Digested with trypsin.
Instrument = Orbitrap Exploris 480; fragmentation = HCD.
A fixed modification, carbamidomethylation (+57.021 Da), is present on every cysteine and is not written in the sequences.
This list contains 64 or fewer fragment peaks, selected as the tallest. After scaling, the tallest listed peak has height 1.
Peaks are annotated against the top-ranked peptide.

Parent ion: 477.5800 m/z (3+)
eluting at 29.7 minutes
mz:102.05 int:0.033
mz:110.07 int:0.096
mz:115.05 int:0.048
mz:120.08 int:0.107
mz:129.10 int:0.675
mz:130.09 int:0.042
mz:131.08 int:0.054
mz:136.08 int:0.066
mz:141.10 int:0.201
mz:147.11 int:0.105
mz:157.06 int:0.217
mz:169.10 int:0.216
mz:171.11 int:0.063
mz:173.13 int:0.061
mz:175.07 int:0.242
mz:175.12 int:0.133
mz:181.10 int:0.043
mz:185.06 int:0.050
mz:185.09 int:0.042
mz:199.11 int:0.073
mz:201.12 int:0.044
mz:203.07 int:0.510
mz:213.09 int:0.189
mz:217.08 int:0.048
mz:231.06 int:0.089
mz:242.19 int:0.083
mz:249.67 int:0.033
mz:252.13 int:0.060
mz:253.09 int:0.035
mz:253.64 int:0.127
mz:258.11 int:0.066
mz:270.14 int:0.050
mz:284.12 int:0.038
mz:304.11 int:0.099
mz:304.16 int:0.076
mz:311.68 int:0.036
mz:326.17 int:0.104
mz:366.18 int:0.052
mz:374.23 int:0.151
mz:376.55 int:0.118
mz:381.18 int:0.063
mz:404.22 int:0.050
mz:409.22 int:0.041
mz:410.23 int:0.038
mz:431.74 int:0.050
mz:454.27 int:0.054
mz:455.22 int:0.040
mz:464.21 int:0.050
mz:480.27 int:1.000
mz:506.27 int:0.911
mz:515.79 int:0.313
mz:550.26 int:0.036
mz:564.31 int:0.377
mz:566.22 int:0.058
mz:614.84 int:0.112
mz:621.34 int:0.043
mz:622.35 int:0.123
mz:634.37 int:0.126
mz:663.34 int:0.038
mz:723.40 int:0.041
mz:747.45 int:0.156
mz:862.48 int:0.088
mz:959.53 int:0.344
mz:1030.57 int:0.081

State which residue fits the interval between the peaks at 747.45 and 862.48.
Here the gap is 115.03, a match for aspartate (D) with its residue mass of 115.03.

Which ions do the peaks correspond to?
175.12 -> y1 +R, 409.22 -> y3 +SF, 506.27 -> y4 +P, 253.64 -> y4(2+), 634.37 -> y5 +K, 747.45 -> y6 +L, 374.23 -> y6(2+), 862.48 -> y7 +D, 431.74 -> y7(2+), 959.53 -> y8 +P, 480.27 -> y8(2+), 1030.57 -> y9 +A, 515.79 -> y9(2+), 564.31 -> y10(2+) +P, 376.55 -> y10(3+), 614.84 -> y11(2+) +T, 410.23 -> y11(3+), 203.07 -> b2 +SD, 304.11 -> b3 +T, 663.34 -> y12-H2O(2+), 185.06 -> b2-H2O, 175.07 -> a2, 141.10 -> int PA-CO, 169.10 -> int PA, 171.11 -> int TP-CO, 181.10 -> int TP-H2O, 185.09 -> int PS, 199.11 -> int TP, 213.09 -> int PD, 217.08 -> int DT, 242.19 -> int LK, 252.13 -> int TPA-H2O, 270.14 -> int TPA, 284.12 -> int APD, 326.17 -> int PDL, 381.18 -> int PAPD, 454.27 -> int PDLK, 120.08 -> imm F

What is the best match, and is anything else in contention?
SDTPAPDLKPSFR
Probability: 99%